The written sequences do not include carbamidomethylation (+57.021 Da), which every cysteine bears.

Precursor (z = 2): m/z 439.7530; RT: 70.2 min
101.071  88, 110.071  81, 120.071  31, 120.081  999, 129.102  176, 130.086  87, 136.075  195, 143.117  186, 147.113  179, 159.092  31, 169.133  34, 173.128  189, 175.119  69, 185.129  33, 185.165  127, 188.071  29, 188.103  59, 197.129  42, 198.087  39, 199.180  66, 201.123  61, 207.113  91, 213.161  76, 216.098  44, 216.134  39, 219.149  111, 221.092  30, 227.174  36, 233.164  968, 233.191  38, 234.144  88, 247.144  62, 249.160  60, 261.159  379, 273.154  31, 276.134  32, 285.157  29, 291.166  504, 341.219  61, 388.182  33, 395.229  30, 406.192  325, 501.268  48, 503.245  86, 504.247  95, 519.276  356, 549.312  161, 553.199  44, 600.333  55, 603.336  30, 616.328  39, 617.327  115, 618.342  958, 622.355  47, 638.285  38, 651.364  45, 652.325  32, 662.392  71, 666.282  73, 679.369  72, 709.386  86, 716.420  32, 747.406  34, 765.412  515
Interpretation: IFVIDGSK
How sure: 90%
Runners-up: LFVIDGSK, 10%
These differ only by I and L, which have the same mass.
Modified residues: none
Chemical formula: C41H67N9O12
Calculated monoisotopic mass: 877.4909 Da
Precursor mass error: +0.6 ppm
Matched intensity: 69%
Observed mass: 877.491 Da
What each peak is for the leading candidate:
F immonium: 120.08
y1-H2O: 129.10
y1-NH3: 130.09
y1: 147.11
int(VI-CO): 185.17
int(VI): 213.16
y2-H2O: 216.13
int(FV-CO): 219.15
a2: 233.16
y2: 234.14
int(FV): 247.14
b2: 261.16
y3-H2O: 273.15
y3: 291.17
y4-H2O: 388.18
y4: 406.19
y5-H2O: 501.27
y5: 519.28
y6-H2O: 600.33
y6: 618.34
y7-H2O: 747.41
y7: 765.41

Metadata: Digestion of the proteins employed trypsin. Fragment ions were generated by HCD.